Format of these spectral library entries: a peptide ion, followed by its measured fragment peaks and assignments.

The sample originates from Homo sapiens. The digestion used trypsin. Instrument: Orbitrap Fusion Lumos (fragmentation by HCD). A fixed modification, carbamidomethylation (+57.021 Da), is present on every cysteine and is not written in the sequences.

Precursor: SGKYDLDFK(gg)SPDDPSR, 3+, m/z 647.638
178.207	17	?
178.226	16	?
216.096	12	?
243.143	5	?
271.138	4	?
328.115	5	internal PDD
330.175	9	internal K(gg)S
343.657	26	y6²⁺
359.155	5	?
359.202	72	y3
387.174	8	y7²⁺
390.211	6	internal FK(gg)
436.217	10	b4
474.227	18	y4
477.244	6	internal FK(gg)S
490.763	5	?
551.240	13	b5
556.274	6	?
581.777	5	y9²⁺
584.778	7	b9²⁺
589.255	10	y5
609.953	5	?
628.298	6	b10²⁺
629.287	4	?
664.328	15	b6
686.308	100	y6
755.327	5	y7-H2O
773.340	93	y7
779.362	29	b7
816.453	6	?
817.457	12	?
892.483	11	?
926.423	22	b8
943.448	32	?
980.518	8	?
1015.479	13	y8
1016.464	6	?
1078.565	20	?
1168.544	4	?
1255.574	7	?
ID confidence: 0.99